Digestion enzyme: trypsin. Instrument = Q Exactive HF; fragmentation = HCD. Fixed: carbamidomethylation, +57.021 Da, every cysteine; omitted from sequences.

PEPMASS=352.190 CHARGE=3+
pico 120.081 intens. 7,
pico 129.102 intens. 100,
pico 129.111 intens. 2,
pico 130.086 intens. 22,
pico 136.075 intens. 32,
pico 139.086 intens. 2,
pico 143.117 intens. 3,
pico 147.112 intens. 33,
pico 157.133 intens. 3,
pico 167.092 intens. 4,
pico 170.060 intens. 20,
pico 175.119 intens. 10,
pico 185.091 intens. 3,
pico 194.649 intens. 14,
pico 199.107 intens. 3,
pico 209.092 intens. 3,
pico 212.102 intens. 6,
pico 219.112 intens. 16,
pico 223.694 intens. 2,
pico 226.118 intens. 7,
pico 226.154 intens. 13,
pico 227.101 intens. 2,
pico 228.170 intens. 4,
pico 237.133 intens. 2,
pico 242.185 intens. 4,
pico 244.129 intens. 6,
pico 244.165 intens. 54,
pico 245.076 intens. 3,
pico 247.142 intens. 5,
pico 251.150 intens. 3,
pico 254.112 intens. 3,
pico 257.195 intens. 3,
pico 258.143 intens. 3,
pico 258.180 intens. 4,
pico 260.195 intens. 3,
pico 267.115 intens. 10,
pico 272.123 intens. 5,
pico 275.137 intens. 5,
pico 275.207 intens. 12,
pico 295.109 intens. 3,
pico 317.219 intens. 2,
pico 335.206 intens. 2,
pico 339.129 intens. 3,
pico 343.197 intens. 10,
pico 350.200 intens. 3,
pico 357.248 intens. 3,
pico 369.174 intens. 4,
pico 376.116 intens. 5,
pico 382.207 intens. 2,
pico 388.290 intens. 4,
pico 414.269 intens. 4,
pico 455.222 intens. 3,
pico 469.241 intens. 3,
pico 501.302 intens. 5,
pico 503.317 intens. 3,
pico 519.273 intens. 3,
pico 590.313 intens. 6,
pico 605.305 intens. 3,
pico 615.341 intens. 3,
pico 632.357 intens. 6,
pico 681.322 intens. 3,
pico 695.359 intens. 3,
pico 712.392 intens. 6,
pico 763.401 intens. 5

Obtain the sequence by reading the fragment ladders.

The precursor sits at m/z 352.190 with charge 3+, so the neutral mass is 1053.548 Da.

y series (read from the C-terminus; start 19.018, water plus a proton):
y1 147.112: +128.094 = K
y2 275.207: +128.095 = K
y3 388.290: +113.083 = L/I
y4 503.317: +115.027 = D
y5 632.357: +129.040 = E
y6 763.401: +131.044 = M
The gap from the last y ion to the whole peptide (MH+) is 291.15, which corresponds to a gap that could be K + Y

That gives <291.15>MEDLKK; these steps do not settle the rest. L = Leu or Ile.

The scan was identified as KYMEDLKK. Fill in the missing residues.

291.15 = KY (calculated 291.158)
Its calculated mass is 1053.553 Da, and the precursor gives 1053.548.

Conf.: 99%
Labelled peaks: y1 (147.112); y2 (275.207); y3 (388.290); y3^2+ (194.649); y4 (503.317); y5 (632.357); y6 (763.401); y6^2+ (382.207); y1-H2O (129.102); y1-NH3 (130.086); y2-H2O (257.195); y2-NH3 (258.180); y7-NH3^2+ (455.222); b2-NH3 (275.137); int. MED (376.116); imm Y (136.075)
Apparently also in the isolation window: VKDPNSGLPK [z=3] - b2 (228.170); y2 (244.165); b3 (343.197); y3 (357.248); y4 (414.269); y5 (501.302); y6 (615.341); y7 (712.392)